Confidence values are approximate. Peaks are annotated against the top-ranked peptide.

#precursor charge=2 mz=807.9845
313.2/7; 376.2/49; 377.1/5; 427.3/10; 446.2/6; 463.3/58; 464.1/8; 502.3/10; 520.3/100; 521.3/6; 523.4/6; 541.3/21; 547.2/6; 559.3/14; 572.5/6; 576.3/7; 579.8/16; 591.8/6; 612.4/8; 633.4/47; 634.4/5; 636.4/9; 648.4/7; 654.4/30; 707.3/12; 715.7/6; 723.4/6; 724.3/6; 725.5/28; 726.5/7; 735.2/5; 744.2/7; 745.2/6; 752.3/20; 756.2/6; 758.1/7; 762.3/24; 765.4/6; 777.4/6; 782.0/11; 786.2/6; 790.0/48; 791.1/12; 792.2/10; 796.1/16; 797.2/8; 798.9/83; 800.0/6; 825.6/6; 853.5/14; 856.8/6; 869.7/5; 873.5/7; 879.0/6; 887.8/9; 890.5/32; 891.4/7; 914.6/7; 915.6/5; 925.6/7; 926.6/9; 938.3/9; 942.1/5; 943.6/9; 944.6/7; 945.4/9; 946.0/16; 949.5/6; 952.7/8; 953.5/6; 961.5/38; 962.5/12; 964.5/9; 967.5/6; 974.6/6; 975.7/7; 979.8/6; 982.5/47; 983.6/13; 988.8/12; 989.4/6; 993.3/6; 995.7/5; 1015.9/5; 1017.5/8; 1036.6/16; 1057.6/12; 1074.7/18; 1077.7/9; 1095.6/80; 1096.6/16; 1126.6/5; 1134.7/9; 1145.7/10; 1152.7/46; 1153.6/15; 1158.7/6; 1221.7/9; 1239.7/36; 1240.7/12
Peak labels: 376.2 y1; 463.3 y2; 520.3 y3; 633.4 y4; 762.3 y5; 890.5 y6; 961.5 y7; 1074.7 y8; 1145.7 y9; 541.3 b6; 654.4 b7; 725.5 b8; 853.5 b9; 982.5 b10; 1095.6 b11; 1152.7 b12; 1239.7 b13; 502.3 y3-H2O; 873.5 y6-NH3; 1057.6 y8-NH3; 523.4 b6-H2O; 636.4 b7-H2O; 964.5 b10-H2O; 1134.7 b12-H2O; 1221.7 b13-H2O; 798.9 precursor-H2O 2+; 377.1 y1 iso1; 521.3 y3 iso1; 634.4 y4 iso1; 726.5 b8 iso1; 891.4 y6 iso1; 962.5 y7 iso1; 983.6 b10 iso1; 1096.6 b11 iso1; 1153.6 b12 iso1
Assignment: TALALAIAQELGSK(+229.16)
Conf.: very strong
Error: -0.7 ppm; Backbone bonds with an ion: 9 of 13; Source protein: RuvB-like 1 (RUVBL1, Q9Y265); Observed mass: 1613.954 Da

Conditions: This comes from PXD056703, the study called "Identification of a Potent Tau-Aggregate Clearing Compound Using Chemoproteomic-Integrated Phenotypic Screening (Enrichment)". Source organism: Homo sapiens. Recorded for this sample: strain: SH-SY5Y; material: cell lysate; extract: streptavidin enrichment of probe-labelled proteins. Digestion protease: trypsin. Instrument: Orbitrap Fusion Lumos; fragmentation: CID. The fragment scans are low resolution (about ±0.5 m/z).